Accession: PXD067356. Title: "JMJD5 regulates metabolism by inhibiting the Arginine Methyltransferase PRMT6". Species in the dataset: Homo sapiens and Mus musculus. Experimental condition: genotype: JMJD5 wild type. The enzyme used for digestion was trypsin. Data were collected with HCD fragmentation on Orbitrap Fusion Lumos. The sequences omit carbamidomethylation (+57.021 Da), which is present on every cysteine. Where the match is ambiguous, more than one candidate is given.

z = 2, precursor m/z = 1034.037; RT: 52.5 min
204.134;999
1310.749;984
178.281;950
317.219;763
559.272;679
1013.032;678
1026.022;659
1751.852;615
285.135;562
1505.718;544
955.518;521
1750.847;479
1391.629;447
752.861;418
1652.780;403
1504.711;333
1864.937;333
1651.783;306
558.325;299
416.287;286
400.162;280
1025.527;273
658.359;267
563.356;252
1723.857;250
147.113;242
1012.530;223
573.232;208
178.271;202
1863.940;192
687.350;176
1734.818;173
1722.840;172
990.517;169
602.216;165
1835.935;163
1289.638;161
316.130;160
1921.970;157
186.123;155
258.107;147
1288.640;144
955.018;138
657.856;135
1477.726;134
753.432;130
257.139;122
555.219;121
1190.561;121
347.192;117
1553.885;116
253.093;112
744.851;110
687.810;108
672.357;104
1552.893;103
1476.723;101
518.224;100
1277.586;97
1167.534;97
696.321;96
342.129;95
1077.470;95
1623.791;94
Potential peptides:
#1 [+43.0058]-DANGNSFATRLSNIFVIGK (confidence 35%)
#2 something else (confidence 65%)
Measured neutral mass: 2066.059 Da
What each peak is: 204.134 y(2), 317.219 y(3), 1026.022 precursor-17^2+ isotope, 1751.852 b(16) isotope, 1505.718 b(14) isotope, 1750.847 b(16), 1391.629 b(13), 752.861 b(14)^2+, 1652.780 b(15) isotope, 1504.711 b(14), 1864.937 b(17) isotope, 1651.783 b(15), 416.287 y(4), 1025.527 precursor-17^2+, 563.356 y(5), 147.113 y(1), 1863.940 b(17), 602.216 b(6), 1835.935 a(17), 186.123 y(2)-18, 955.018 y(18)^2+, 1477.726 a(14) isotope, 1190.561 b(11), 1553.885 y(14) isotope, 687.810 b(13)-17^2+, 1552.893 y(14), 1476.723 a(14), 1277.586 b(12), 696.321 b(13)^2+, 1077.470 b(10), 1623.791 a(15)